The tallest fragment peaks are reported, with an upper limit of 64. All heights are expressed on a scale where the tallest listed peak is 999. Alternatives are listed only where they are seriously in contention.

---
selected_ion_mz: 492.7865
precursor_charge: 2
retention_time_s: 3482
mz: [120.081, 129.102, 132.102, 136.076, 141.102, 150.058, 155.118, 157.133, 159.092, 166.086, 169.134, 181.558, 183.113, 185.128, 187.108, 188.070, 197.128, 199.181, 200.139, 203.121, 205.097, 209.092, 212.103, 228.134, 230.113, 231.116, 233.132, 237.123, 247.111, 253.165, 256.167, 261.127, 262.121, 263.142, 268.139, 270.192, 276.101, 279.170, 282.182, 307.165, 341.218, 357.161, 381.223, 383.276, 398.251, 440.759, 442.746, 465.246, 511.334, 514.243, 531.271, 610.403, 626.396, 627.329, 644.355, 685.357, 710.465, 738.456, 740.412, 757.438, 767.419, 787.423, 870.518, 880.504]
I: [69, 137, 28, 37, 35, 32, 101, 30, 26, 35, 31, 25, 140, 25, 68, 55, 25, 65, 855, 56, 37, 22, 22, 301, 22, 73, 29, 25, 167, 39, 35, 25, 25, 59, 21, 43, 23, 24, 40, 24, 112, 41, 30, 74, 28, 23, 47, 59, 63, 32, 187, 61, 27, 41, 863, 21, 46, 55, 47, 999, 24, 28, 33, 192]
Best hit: NLILRQPM (high, 99%)
Elemental formula: C43H77N13O11S | Mass error: -0.2 ppm | Intensity explained: 67% | Bonds covered: 7 of 7 | Protein match: Elongation factor Tu, mitochondrial (TUFM, P49411) | Taxon: Homo sapiens | Measured neutral mass: 983.558 Da
Annotation:
150.058 y1
200.139 a2
228.134 b2
247.111 y2
270.192 int(LR)
341.218 b3
357.161 y3-H2O
383.276 int(ILR)
398.251 int(LRQ)
511.334 int(ILRQ)
514.243 y4-NH3
531.271 y4
610.403 b5
627.329 y5-NH3
644.355 y5
710.465 a6
738.456 b6
740.412 y6-NH3
757.438 y6
870.518 y7

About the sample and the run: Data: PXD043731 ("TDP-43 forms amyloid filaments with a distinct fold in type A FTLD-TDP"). Origin (species): Homo sapiens. The peptides result from digestion with chymotrypsin. Run on Orbitrap Eclipse, fragmented with HCD.